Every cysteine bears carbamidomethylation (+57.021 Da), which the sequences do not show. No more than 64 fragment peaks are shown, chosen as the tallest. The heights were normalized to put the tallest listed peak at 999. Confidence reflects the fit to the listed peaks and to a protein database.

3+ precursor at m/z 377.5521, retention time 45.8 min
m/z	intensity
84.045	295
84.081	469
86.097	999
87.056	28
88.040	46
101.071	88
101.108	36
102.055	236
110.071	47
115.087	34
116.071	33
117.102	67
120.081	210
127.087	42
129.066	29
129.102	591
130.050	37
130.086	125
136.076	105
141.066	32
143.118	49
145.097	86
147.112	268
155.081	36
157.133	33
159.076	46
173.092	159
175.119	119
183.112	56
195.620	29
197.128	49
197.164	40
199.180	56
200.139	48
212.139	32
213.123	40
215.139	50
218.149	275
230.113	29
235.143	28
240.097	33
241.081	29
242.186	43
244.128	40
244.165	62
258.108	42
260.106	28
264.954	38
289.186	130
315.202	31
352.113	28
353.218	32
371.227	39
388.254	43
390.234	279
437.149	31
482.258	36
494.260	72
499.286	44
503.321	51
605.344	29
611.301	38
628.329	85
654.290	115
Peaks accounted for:
- 147.112: y1 +K
- 218.149: y2 +A
- 289.186: y3 +A
- 145.097: y3^2
- 390.234: y4 +T
- 195.620: y4^2
- 503.321: y5 +L
- 242.186: b2 +KI
- 371.227: b3 +E
- 499.286: b4 +Q
- 628.329: b5 +E
- 129.102: y1-18
- 130.086: y1-17
- 200.139: y2-18
- 353.218: b3-18
- 482.258: b4-17
- 611.301: b5-17
- 101.108: a1
- 155.081: internal TA-18
- 173.092: internal TA
- 197.128: internal LT-18
- 215.139: internal LT
- 230.113: internal EQ-28
- 240.097: internal EQ-18
- 244.128: internal TAA
- 258.108: internal EQ
- 84.045: immonium E-18
- 84.081: immonium K-17
- 86.097: immonium L/I
- 101.071: immonium Q
- 102.055: immonium E
Hits:
1. KIEQELTAAK (high)
Molecular formula: C49H87N13O17; Calculated monoisotopic mass: 1129.6343 Da; Precursor mass error: +0.2 ppm; Source protein: Charged multivesicular body protein 4b (CHMP4B, Q9H444); Protein positions: 46-55; Residues the ladder does not order: K1-I2

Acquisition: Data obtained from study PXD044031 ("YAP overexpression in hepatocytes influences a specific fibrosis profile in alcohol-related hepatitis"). The biological material was derived from Homo sapiens. The sample: material: liver tissue; extract: insoluble fraction (RIPA pellet re-extraction). Digest: trypsin. Fragmentation: HCD; instrument: Q Exactive Plus.